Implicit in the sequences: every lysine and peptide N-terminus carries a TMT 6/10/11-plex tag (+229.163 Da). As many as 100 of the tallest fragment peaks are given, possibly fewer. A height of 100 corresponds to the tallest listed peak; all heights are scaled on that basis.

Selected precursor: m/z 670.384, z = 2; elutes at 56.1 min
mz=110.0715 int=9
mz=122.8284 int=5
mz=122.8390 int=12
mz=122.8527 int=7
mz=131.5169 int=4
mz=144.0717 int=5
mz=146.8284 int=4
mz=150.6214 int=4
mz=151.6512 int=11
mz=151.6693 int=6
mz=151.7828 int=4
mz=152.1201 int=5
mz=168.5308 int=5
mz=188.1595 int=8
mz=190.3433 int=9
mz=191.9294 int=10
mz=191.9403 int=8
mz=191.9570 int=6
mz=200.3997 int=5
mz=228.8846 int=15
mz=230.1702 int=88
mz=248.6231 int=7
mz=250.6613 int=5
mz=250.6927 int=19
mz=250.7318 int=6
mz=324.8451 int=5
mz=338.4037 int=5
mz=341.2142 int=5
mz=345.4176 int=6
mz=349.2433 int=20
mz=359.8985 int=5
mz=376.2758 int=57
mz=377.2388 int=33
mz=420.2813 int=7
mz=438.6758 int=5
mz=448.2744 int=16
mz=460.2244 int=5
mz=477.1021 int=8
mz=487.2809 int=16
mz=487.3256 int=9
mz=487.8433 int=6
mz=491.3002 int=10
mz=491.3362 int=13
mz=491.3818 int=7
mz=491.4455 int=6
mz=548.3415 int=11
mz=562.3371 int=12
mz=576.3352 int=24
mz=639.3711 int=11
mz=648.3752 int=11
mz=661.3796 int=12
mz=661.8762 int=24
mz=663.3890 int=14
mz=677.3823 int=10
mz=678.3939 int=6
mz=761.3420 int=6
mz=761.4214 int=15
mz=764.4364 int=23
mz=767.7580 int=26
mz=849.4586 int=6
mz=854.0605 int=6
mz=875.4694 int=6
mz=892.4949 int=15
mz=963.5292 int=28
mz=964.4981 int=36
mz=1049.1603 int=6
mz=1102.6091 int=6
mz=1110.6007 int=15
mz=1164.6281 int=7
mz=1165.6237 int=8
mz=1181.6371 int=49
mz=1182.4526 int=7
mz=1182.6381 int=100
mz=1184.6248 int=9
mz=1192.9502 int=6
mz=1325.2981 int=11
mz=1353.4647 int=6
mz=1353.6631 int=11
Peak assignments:
376.2758  y1 +K
491.3002  y2 +D
562.3371  y3 +A
663.3890  y4 +T
764.4364  y5 +T
892.4949  y6 +Q
963.5292  y7 +A
377.2388  b1 +F
448.2744  b2 +A
576.3352  b3 +Q
677.3823  b4 +T
849.4586  b6 +TA
964.4981  b7 +D
875.4694  y6-NH3
349.2433  a1
420.2813  a2
548.3415  a3
661.3796  precursor-H2O++
661.8762  precursor-NH3++
230.1702  tag ion
ID: FAQTTADK
Match confidence: 99%
Molecular formula: C54[13C]8H100N12[15N]2O18
Matched intensity: 43%
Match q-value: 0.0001
Observed mass: 1338.753 Da
Residues whose order the peaks leave open: none

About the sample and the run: Sample species: Lacticaseibacillus rhamnosus. Vesicles lysed in 8 M urea, reduced with DTT, alkylated with iodoacetamide, trypsin digested, C18 desalted, TMT 6-plex labelled and pooled; nano-LC on PepMap C18 50 cm, 180 min gradient, Orbitrap Exploris 480. Conditions of this sample: strain: BS-Pro-8 (KCTC 15876BP); material: bacterial vesicles (extracellular vesicles and cell-derived vesicles, pooled); method: TMT 6-plex, nano-LC C18, Orbitrap Exploris 480; tmt channels: extracellular vesicles and cell-derived vesicles. Digestion protease: trypsin. Fragmentation type: HCD.